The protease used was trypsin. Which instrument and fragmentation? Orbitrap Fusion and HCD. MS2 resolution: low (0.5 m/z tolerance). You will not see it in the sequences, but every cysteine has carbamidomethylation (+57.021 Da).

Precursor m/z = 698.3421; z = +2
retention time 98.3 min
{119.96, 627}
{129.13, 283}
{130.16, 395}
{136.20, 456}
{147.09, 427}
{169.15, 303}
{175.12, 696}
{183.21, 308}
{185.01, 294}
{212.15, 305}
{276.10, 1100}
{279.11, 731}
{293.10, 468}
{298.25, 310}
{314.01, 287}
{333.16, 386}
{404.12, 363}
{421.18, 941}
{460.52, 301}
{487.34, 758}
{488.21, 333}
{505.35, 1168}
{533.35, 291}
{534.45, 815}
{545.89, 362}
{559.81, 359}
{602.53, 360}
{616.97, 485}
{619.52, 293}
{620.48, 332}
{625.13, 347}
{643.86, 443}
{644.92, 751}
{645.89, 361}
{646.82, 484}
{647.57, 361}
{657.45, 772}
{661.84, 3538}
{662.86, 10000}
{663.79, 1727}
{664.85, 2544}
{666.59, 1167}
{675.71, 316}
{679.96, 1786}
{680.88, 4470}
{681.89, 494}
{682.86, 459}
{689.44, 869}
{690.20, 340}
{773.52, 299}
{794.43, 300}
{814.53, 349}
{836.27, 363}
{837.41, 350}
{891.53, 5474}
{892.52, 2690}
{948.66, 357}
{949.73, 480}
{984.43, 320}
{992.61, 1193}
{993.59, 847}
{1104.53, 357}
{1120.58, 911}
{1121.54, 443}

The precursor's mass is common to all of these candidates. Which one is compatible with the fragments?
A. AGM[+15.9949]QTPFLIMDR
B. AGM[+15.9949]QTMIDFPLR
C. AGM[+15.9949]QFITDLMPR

Option: A; peptide: AGM[+15.9949]QTPFLIMDR.

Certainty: 99%
Identified fragments: 175.12: y1, 421.18: y3, 534.45: y4, 794.43: y6, 891.53: y7, 992.61: y8, 1120.58: y9, 662.86: y11^2, 129.13: b2, 276.10: b3, 505.35: b5, 487.34: b5-18, 689.44: precursor-18^2, 892.52: y7 iso1, 993.59: y8 iso1, 1121.54: y9 iso1